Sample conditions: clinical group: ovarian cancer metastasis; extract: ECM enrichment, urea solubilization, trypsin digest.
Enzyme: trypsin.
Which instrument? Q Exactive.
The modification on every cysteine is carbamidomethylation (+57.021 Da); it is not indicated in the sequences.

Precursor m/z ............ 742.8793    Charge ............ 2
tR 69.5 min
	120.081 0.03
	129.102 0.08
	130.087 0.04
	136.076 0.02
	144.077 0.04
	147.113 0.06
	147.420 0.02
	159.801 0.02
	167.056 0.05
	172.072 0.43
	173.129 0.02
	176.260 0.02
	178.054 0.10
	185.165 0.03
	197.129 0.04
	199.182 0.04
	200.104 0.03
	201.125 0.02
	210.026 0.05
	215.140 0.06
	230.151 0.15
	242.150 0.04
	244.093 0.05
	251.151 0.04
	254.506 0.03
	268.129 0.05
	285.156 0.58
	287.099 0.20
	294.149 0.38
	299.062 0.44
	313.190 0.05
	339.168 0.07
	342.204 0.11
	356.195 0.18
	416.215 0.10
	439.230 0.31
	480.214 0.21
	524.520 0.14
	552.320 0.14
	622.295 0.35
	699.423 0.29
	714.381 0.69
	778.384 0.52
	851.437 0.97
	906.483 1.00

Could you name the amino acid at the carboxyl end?
Lysine (K)

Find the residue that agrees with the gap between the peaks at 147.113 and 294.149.
For a gap of 147.036, the match is methionine (M) with oxidation, with residue mass 147.035.

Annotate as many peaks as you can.
y1 +K (147.113) | y2 +M[+15.9949] (294.149) | y4 +AD (480.214) | y7 +AQV (778.384) | b1 +[+43.0058]-Q (172.072) | b2 +I (285.156) | b3 +A (356.195) | b8 (906.483) | y1-18 (129.102) | y1-17 (130.087) | y2-64 (230.151) | y4-64 (416.215) | y7-64 (714.381) | y8-64 (851.437) | b2-17 (268.129) | b3-17 (339.168) | b4-18 (439.230) | b5-18 (552.320) | a1 (144.077) | int(TL-18) (197.129) | int(AQ) (200.104) | int(TL) (215.140) | int(LH) (251.151)

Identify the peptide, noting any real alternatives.
1) [+43.0058]-QIATLHAQVADM[+15.9949]K (0.90)

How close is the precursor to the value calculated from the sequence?
The mass error is -0.9 ppm, as the calculated m/z is 742.8799.

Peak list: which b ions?
b1, b2, b3 and b8.

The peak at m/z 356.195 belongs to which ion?
m/z 356.195 is labelled b3, which refers to the first 3 residues (QIA), charge 1+.

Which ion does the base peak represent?
m/z 906.483 is identified as b8, representing the first 8 residues (QIATLHAQ), charge 1+.